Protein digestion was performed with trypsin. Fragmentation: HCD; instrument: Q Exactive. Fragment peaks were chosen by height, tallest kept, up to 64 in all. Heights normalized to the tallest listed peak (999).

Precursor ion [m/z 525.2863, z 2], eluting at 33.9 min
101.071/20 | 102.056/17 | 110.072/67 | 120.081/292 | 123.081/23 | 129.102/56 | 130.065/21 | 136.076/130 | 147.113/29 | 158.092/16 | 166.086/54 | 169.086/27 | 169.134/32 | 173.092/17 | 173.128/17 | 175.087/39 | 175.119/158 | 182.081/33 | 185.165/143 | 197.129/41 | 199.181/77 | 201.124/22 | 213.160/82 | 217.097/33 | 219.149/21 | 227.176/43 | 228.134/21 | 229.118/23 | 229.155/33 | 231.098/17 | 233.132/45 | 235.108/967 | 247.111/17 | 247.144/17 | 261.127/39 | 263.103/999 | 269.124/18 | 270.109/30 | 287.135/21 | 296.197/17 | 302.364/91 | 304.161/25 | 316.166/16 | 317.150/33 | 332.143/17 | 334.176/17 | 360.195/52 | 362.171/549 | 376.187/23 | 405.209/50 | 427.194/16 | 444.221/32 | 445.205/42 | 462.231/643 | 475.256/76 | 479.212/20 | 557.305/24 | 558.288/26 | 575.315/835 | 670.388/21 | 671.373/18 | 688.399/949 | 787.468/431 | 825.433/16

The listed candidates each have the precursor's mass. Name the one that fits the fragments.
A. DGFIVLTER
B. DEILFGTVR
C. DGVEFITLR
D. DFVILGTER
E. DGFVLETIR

D: DFVILGTER.

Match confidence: very high, 99%
Matched peaks:
- E immonium, 102.056
- F immonium, 120.081
- y1-17, 158.092
- y1, 175.119
- int VI-28, 185.165
- int IL-28, 199.181
- int VI, 213.160
- int FV-28, 219.149
- int IL, 227.176
- int TE, 231.098
- a2, 235.108
- int FV, 247.144
- b2, 263.103
- y2-17, 287.135
- y2, 304.161
- a3, 334.176
- b3, 362.171
- y3, 405.209
- y4-18, 444.221
- y4-17, 445.205
- y4, 462.231
- b4, 475.256
- y5-18, 557.305
- y5-17, 558.288
- y5, 575.315
- y6-18, 670.388
- y6-17, 671.373
- y6, 688.399
- y7, 787.468